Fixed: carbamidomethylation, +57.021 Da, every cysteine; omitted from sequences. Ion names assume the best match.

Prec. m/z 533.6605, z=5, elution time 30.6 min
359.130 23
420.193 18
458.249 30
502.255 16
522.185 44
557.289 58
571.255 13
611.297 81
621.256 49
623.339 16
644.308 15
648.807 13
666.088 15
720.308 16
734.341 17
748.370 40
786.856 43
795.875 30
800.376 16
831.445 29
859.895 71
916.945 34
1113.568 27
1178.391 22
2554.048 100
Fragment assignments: y17^3 (611.297), y16^2 (859.895), y11^2 (557.289), b5 (621.256), b4 (522.185), y15-NH3^2 (786.856), y7 (831.445), y11 (1113.568), b6 (734.341), y5 (623.339), y18^3 (644.308)
Possible identities: {"YDQDVIVLESHDHPGGAAHSFEIK": "90%"}
Mods: none | Calculated mass: 2663.2616 Da | Bonds covered: 8 of 23 | Neutral mass: 2663.266 Da | Stretches of unproven order: Y1-D4, E9-H13, P14-A17, A18-H19, S20-K24

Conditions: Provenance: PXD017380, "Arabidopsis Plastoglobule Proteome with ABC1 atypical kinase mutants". Organism: Arabidopsis thaliana. Cleaved with trypsin. Acquisition instrument: Q Exactive.